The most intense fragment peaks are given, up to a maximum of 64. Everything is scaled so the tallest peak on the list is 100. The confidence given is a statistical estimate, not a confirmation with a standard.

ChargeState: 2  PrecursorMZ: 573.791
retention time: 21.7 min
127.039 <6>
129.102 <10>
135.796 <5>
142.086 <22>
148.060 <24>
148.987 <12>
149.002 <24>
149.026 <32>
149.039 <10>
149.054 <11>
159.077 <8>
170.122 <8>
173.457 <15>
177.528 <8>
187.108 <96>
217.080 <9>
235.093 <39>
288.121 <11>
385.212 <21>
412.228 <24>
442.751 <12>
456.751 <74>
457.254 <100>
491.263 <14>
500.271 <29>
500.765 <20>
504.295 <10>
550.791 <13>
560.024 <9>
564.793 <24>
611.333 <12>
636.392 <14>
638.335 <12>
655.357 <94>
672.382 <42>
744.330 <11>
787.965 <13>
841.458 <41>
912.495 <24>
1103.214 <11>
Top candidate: RTQAPTK[+58.0055]ASE
Est. probability: 0.75
Neutral mass: 1145.567 Da
Assignments:
| m/z | ion |
|---|---|
| 148.060 | y1 |
| 159.077 | int(AS) |
| 217.080 | y2-H2O |
| 235.093 | y2 |
| 288.121 | y3-H2O |
| 385.212 | int(PTK[+58.0055]) |
| 412.228 | b7-H2O²⁺ |
| 456.751 | b8²⁺ |
| 457.254 | b4 |
| 491.263 | b9-H2O²⁺ |
| 500.271 | b9²⁺ |
| 564.793 | precursor-H2O²⁺ |
| 638.335 | b6-NH3 |
| 655.357 | b6 |
| 841.458 | b7 |
| 912.495 | b8 |

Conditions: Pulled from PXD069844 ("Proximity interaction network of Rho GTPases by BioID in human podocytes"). The sample analysed here came from Homo sapiens. Conditions of this sample: material: immortalized podocytes, streptavidin pulldown; treatment: BioID bait Rac1; genotype: nucleotide-free mutant. Cleavage enzyme: trypsin. Data were collected on Orbitrap Fusion.